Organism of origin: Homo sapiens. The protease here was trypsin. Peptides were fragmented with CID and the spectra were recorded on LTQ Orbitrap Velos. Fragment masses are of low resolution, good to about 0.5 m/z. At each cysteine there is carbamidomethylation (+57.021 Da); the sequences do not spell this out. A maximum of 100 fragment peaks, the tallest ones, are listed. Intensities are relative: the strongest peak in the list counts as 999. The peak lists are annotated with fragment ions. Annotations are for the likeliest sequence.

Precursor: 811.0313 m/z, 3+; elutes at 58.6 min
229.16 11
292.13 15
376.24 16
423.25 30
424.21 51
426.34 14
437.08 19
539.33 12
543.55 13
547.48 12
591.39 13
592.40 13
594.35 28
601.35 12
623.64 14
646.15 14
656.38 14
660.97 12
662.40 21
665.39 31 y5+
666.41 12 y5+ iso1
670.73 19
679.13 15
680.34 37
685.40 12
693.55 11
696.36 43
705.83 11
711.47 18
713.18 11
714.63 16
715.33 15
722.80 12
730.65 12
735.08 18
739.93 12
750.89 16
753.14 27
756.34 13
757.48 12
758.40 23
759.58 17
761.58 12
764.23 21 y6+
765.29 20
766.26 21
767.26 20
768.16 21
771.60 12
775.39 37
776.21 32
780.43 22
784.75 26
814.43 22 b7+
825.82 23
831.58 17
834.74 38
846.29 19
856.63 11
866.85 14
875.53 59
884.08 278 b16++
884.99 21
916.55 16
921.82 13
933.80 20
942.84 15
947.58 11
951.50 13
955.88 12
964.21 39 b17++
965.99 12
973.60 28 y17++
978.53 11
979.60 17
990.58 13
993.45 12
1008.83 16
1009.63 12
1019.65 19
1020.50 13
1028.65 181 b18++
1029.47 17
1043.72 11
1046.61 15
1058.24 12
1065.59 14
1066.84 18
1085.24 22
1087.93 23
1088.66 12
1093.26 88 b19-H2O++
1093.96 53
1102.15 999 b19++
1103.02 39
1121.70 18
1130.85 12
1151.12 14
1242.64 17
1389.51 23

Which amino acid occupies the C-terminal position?
Leucine or isoleucine [L/I].

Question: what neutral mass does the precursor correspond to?
From (m/z − 1.00728) × 3 we get 2430.072 Da.

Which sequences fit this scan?
1) NGQWNDVPCSTSHLAVCEFPI (0.99)

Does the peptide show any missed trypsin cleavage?
No, none.

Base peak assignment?
It is b19++ at m/z 1102.15: the first 19 residues (NGQWNDVPCSTSHLAVCEF), charge 2+.

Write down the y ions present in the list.
y5, y6 and y17.